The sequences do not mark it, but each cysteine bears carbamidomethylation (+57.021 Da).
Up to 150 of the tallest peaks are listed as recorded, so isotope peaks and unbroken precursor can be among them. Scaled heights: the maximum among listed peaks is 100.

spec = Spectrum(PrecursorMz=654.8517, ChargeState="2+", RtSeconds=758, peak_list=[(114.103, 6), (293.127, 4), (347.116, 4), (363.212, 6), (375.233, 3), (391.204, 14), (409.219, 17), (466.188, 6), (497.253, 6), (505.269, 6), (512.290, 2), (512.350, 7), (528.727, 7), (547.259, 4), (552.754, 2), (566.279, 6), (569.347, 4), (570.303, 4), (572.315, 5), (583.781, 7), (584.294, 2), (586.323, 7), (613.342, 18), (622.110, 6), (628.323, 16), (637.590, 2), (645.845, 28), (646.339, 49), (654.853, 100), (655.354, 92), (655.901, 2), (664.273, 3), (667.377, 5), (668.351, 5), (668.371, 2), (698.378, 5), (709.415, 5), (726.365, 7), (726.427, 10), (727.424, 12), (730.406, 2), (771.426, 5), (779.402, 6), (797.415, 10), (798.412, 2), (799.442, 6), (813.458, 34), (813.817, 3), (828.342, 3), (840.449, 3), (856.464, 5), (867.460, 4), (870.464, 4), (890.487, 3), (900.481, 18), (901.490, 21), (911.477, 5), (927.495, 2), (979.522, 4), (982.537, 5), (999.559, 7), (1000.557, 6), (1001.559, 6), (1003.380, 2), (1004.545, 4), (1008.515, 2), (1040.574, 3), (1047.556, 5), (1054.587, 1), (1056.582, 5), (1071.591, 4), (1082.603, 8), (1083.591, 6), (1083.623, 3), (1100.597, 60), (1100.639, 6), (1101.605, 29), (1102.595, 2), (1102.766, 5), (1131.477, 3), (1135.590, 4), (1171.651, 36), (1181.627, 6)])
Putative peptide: HATVSSLTHTVR 99%
Chemical formula: C55H93N19O18; Monoisotopic mass: 1307.6946 Da; Precursor mass error: -4.4 ppm; Backbone bonds with an ion: 9 of 11; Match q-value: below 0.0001; Neutral mass: 1307.689 Da; Residues whose order the peaks leave open: T10-R12
Marked peaks:
375.23 → y(3)
391.20 → b(4)-H2O
409.22 → b(4)
512.29 → y(4)
586.32 → y(11)++
613.34 → y(5)
645.85 → parent-H2O++
646.34 → parent-NH3++
654.85 → parent++
655.35 → parent++ iso1
726.43 → y(6)
779.40 → b(8)-H2O
797.42 → b(8)
798.41 → b(8) iso1
813.46 → y(7)
900.48 → y(8)
901.49 → y(8) iso1
982.54 → y(9)-NH3
999.56 → y(9)
1000.56 → y(9) iso1
1001.56 → y(9) iso2
1082.60 → y(10)-H2O
1083.59 → y(10)-NH3
1100.60 → y(10)
1101.61 → y(10) iso1
1171.65 → y(11)

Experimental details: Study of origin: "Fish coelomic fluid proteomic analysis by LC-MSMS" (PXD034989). The digestion used trypsin. Instrument of acquisition: timsTOF Pro.